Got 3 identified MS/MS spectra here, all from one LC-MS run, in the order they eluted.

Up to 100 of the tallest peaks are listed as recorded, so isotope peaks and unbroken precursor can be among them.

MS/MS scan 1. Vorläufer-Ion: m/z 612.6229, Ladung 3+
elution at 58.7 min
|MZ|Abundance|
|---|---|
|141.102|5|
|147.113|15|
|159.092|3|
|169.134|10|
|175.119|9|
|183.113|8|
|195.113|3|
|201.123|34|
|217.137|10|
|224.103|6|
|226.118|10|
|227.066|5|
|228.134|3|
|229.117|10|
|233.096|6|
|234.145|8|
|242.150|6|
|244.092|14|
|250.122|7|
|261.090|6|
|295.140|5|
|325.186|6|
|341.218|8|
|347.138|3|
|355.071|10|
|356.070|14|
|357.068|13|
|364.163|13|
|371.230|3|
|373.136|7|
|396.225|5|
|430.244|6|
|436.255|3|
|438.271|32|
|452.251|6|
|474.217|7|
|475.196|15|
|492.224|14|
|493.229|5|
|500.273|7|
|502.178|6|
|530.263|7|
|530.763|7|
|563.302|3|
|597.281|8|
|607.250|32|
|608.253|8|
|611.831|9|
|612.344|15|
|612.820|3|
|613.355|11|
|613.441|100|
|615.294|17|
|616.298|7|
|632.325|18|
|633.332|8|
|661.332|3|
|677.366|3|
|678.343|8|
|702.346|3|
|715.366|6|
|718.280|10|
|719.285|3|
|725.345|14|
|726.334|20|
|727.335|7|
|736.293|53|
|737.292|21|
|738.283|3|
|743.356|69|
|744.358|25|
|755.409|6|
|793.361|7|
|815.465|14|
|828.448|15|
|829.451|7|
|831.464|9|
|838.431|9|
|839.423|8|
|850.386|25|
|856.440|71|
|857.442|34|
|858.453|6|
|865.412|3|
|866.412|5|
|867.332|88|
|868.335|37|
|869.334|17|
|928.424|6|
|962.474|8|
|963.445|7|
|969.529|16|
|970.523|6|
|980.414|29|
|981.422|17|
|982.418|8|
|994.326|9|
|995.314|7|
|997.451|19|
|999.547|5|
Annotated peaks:
- y7+, 867.332
- b7+, 856.440
- b6+, 743.356
- y6+, 736.293
- y7+ 13C, 868.335
- b7+ 13C, 857.442
- y5+, 607.250
- y8+, 980.414
- b6+ 13C, 744.358
- y6+ 13C, 737.292
- b6-NH3+, 726.334
- b5+, 615.294
- y7+ 13C2, 869.334
- y8+ 13C, 981.422
- b8+, 969.529
- y1+, 147.113
- a7+, 828.448
- y4-NH3+, 475.196
- b6-H2O+, 725.345
- int DQ, 244.092
- y4+, 492.224
- y3+, 364.163
- y6-H2O+, 718.280
- b7-H2O+, 838.431
- y8+ 13C2, 982.418
- y5+ 13C, 608.253
- b4+, 500.273
- a7+ 13C, 829.451
- b5+ 13C, 616.298
- b6-NH3+ 13C, 727.335
- y2+, 250.122
- int EDQ, 373.136
- int ME, 261.090
- int EEDQ, 502.178
- a6+, 715.366
- y2-NH3+, 233.096
- int QI, 242.150
- y4+ 13C, 493.229
- y3-NH3+, 347.138
- y6-H2O+ 13C, 719.285
- b3+, 371.230
Proposed peptide: KLEEDQIIMEDQNCK
Reliability: 99%
Not ruled out: none in contention
Elemental formula: C75H126N20O29S2
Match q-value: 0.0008
Residues whose order the peaks leave open: K1-E3

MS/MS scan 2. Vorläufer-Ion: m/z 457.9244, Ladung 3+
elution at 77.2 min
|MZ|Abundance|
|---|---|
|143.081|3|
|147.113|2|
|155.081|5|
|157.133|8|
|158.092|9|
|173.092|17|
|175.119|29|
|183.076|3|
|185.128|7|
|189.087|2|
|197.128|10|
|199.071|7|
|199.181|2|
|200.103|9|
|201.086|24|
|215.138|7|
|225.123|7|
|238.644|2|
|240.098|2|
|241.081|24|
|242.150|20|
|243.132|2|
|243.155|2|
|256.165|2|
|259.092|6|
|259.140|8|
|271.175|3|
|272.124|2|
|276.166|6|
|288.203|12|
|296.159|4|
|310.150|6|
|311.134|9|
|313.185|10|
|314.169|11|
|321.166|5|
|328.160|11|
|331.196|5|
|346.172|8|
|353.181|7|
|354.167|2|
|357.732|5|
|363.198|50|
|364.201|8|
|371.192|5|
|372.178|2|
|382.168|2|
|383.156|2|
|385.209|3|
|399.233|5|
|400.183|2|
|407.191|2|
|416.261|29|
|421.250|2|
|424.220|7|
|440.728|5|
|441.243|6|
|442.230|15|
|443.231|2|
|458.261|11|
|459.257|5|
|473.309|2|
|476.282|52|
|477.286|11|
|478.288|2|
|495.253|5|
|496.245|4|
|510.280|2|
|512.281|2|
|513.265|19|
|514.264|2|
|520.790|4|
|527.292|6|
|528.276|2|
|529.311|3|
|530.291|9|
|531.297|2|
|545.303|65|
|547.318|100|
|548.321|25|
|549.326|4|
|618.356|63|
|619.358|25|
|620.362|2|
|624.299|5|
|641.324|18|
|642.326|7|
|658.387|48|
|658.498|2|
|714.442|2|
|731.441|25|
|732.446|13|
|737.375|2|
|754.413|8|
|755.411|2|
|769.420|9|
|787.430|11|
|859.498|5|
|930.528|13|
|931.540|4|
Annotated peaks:
- y5+, 547.318
- y6+, 618.356
- y4+, 476.282
- y3+, 363.198
- y1+, 175.119
- y7+, 731.441
- y5+ 13C, 548.321
- y6+ 13C, 619.358
- b2+, 201.086
- int LQ, 242.150
- b5+, 513.265
- b6+, 641.324
- a2+, 173.092
- b4+, 442.230
- y9+, 930.528
- y7+ 13C, 732.446
- int QAQ, 328.160
- b3+, 314.169
- y4+ 13C, 477.286
- int LQA, 313.185
- y1-NH3+, 158.092
- int QA, 200.103
- y5-NH3+, 530.291
- y3-NH3+, 346.172
- y3+ 13C, 364.201
- b7+, 754.413
- int LA-CO, 157.133
- y2-NH3+, 259.140
- int ELQ-H2O, 353.181
- int EL-H2O, 225.123
- int EL-CO, 215.138
- b4-H2O+, 424.220
- int LA, 185.128
- b6+ 13C, 642.326
- int LQAQ, 441.243
- y2+, 276.166
- y8+, 859.498
- int ELQ, 371.192
- b5-H2O+, 495.253
- b6-NH3+, 624.299
- y5+ 13C2, 549.326
- y10-H2O++, 520.790
- y9+ 13C, 931.540
- b3-H2O+, 296.159
- b2-H2O+, 183.076
- y5-H2O+, 529.311
- int AA, 143.081
- int EL, 243.132
- y6+ 13C2, 620.362
- int LAA, 256.165
- b5+ 13C, 514.264
- int ST, 189.087
- b4+ 13C, 443.231
- b7-NH3+, 737.375
- y8-H2O++, 421.250
- y5-NH3+ 13C, 531.297
- y4++, 238.644
- y4+ 13C2, 478.288
- b7+ 13C, 755.411
- int LQ 13C, 243.155
Proposed peptide: AELQAQLAALSTR
Reliability: 99%
Not ruled out: none in contention
Elemental formula: C58H102N18O20
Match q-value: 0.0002
Residues whose order the peaks leave open: A1-E2

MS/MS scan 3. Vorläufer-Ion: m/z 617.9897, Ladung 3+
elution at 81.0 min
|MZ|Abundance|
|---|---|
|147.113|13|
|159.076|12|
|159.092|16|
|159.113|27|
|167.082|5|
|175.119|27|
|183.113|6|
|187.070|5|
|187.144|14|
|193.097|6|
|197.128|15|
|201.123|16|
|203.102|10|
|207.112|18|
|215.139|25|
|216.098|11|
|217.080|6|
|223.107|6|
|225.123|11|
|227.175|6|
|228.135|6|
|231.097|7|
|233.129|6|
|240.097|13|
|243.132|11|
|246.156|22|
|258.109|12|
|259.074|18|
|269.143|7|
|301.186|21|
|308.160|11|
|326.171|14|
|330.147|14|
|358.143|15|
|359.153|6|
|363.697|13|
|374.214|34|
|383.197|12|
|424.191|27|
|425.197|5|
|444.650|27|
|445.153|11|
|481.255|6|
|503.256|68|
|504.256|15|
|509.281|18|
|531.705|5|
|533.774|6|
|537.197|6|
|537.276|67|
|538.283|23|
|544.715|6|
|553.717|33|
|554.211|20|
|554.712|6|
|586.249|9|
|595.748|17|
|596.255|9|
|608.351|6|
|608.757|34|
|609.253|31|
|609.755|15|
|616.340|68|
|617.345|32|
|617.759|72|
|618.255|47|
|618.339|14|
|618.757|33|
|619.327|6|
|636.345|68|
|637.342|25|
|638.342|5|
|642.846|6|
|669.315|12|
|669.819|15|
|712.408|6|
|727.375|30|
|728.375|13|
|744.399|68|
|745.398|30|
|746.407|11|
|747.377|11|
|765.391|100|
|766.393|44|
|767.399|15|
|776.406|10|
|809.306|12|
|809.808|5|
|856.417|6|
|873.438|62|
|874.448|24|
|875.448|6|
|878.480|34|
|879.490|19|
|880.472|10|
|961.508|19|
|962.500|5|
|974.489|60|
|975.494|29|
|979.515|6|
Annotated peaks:
- b7+, 765.391
- y4+, 503.256
- y5+, 616.340
- b6+, 636.345
- y6+, 744.399
- b5+, 537.276
- y7+, 873.438
- y8+, 974.489
- b7+ 13C, 766.393
- y3+, 374.214
- y5+ 13C, 617.345
- y6+ 13C, 745.398
- y6-NH3+, 727.375
- y8+ 13C, 975.494
- y1+, 175.119
- b4+, 424.191
- int LT, 215.139
- y7+ 13C, 874.448
- b5+ 13C, 538.283
- y2+, 246.156
- b9-H2O+, 961.508
- a5+, 509.281
- int LT-H2O, 197.128
- y4+ 13C, 504.256
- b7+ 13C2, 767.399
- int LT-CO, 187.144
- y6-H2O++, 363.697
- y6-NH3+ 13C, 728.375
- int EQ-H2O, 240.097
- int EQ, 258.109
- b7++, 383.197
- int EL-H2O, 225.123
- y6+ 13C2, 746.407
- b7-H2O+, 747.377
- int SQ, 216.098
- int EL, 243.132
- int TE-CO, 203.102
- int TE, 231.097
- b5++, 269.143
- b9-H2O++, 481.255
- y7-NH3+, 856.417
- b9+, 979.515
- y7+ 13C2, 875.448
- int TEQ, 359.153
- a6+, 608.351
- b9-NH3+, 962.500
- b4+ 13C, 425.197
Proposed peptide: HSQALVELTEQLEQAR
Reliability: 99%
Not ruled out: none in contention
Elemental formula: C78H130N24O28
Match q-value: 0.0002
Residues whose order the peaks leave open: H1-A4

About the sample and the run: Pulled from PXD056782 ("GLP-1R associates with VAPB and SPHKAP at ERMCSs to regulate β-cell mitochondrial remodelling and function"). Sample from Rattus norvegicus. The study asks how the activated GLP-1 receptor in pancreatic beta cells links to mitochondrial remodelling. Anti-FLAG co-immunoprecipitates from rat INS-1 832/3 cells stably expressing SNAP/FLAG-tagged human GLP-1R were analysed by label-free LC-MS/MS to define receptor interactors under vehicle versus brief agonist stimulation. Proteolysis: trypsin. Recorded with HCD fragmentation (instrument: Q Exactive).